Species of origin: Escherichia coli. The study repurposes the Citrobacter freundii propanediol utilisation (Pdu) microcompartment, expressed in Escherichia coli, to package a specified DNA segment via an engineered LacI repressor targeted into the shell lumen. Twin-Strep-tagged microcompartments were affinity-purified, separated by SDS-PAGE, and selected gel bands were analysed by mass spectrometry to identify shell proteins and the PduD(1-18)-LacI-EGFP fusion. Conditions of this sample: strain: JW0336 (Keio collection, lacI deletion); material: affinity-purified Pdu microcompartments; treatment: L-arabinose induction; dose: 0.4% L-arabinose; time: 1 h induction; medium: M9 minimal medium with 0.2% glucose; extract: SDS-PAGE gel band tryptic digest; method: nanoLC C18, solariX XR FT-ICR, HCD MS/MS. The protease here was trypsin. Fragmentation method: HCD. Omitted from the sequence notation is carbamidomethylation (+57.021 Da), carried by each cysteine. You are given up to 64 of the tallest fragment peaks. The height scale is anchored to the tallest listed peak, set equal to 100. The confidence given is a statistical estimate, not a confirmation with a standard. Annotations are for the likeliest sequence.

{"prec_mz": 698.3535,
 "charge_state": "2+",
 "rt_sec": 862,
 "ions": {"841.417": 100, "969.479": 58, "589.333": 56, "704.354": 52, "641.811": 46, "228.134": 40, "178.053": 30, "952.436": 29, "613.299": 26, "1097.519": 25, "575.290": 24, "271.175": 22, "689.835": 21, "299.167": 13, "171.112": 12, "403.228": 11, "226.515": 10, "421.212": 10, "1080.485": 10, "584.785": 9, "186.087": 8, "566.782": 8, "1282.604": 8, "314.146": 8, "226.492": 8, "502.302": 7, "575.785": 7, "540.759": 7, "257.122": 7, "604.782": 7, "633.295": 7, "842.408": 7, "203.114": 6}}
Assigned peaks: 403.228 = y3 | 502.302 = y4 | 589.333 = y5 | 704.354 = y6 | 841.417 = y7 | 421.212 = y7²⁺ | 969.479 = y8 | 1097.519 = y9 | 584.785 = y10²⁺ | 613.299 = y11²⁺ | 1282.604 = y12 | 641.811 = y12²⁺ | 171.112 = b2 | 228.134 = b3 | 299.167 = b4 | 575.290 = b11²⁺ | 952.436 = y8-NH3 | 540.759 = y9-NH3²⁺ | 575.785 = y10-H2O²⁺ | 604.782 = y11-NH3²⁺ | 633.295 = y12-NH3²⁺ | 566.782 = b11-NH3²⁺ | 271.175 = a4 | 689.835 = p-NH3²⁺ | 186.087 = internal GGA | 257.122 = internal QQ | 314.146 = internal GGAQ
Interpretation: LGGAQQHDSVRLD
ID confidence: very strong, 99%
Molecular formula: C57H94N20O21
Theoretical neutral mass: 1394.6902 Da
Precursor mass error: +1.6 ppm
Intensity explained: 90%
Bonds covered: 11 of 12
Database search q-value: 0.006
Species: Escherichia coli
Neutral mass: 1394.692 Da
Order taken from the database: L12-D13